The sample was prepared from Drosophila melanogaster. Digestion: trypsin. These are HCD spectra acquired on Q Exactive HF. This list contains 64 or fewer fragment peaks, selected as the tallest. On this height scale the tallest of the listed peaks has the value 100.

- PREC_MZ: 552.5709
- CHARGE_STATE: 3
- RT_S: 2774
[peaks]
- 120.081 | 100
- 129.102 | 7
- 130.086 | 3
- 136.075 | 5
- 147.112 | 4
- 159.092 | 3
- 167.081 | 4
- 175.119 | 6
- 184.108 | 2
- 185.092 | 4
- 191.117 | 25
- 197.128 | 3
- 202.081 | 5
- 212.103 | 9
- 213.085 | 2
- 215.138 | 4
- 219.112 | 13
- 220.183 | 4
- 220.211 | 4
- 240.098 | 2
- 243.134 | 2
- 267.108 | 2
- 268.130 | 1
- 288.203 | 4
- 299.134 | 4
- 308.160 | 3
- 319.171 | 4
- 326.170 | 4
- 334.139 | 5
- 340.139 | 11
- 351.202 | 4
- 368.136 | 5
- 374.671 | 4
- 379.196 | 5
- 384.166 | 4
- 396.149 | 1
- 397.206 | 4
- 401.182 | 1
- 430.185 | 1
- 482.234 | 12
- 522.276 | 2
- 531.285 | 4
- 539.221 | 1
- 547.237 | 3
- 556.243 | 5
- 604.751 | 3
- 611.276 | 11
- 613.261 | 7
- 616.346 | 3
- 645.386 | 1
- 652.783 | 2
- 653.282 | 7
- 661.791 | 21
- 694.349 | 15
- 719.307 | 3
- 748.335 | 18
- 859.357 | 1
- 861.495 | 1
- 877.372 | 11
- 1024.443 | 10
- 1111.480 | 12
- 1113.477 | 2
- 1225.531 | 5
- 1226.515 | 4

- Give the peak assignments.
  y(1) +R (175.119), y(3) +GS (319.171), y(4) +Y (482.234), y(5) +E (611.276), y(6) +H (748.335), y(6)²⁺ (374.671), y(7) +E (877.372), y(8) +F (1024.443), y(9) +S (1111.480), y(9)²⁺ (556.243), y(10) +N (1225.531), y(10)²⁺ (613.261), y(11)²⁺ +P (661.791), y(12)²⁺ +D (719.307), b(2) +FA (219.112), b(3) +D (334.139), y(7)-H2O²⁺ (430.185), y(9)-H2O²⁺ (547.237), y(10)-NH3²⁺ (604.751), y(11)-H2O²⁺ (652.783), y(11)-NH3²⁺ (653.282), a(2) (191.117), internal PN-CO (184.108), internal DP-CO (185.092), internal NS (202.081), internal PN (212.103), internal DP (213.085), internal EH (267.108), internal PNS (299.134), internal EHE (396.149), Imm-F (120.081), Imm-Y (136.075)

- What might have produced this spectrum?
  * FADPNSFEHEYGSR: 90%